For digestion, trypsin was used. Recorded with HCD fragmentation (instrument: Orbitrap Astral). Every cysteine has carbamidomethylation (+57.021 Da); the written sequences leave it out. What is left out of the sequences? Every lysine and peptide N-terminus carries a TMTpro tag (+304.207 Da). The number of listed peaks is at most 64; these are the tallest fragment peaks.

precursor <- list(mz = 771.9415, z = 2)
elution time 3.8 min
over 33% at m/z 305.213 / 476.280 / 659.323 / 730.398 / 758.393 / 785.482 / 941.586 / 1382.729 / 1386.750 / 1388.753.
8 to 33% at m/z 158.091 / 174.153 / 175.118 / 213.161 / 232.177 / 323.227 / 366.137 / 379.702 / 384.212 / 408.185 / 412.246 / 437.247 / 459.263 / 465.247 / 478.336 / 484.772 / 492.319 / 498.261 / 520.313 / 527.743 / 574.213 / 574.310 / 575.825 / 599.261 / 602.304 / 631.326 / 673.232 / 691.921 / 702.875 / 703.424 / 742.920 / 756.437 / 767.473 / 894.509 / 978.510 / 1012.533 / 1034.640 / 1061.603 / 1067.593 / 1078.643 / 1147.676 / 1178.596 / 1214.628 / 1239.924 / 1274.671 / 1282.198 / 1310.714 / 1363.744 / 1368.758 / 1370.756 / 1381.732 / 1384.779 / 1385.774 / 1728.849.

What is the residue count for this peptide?
11 residues long.

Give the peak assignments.
- 175.118: y(1)
- 476.280: y(4)
- 785.482: y(7)
- 941.586: y(9)
- 1078.643: y(10)
- 465.247: b(1)
- 602.304: b(2)
- 659.323: b(3)
- 758.393: b(4)
- 484.772: b(6)++
- 1067.593: b(7)
- 1368.758: b(10)
- 158.091: y(1)-NH3
- 459.263: y(4)-NH3
- 767.473: y(7)-H2O
- 1061.603: y(10)-NH3
- 575.825: b(8)-H2O++
- 437.247: a(1)
- 574.310: a(2)
- 631.326: a(3)
- 730.398: a(4)
- 305.213: intact tag

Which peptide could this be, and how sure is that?
CHGVPLVTISR
Conf.: 99%

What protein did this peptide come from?
Dihydropyrimidinase-related protein 5 (DPYSL5, Q9BPU6), residues 432 to 442 (shared; other genes: 1).

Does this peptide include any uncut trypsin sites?
No, none.

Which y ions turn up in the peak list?
y1, y4, y7, y9 and y10.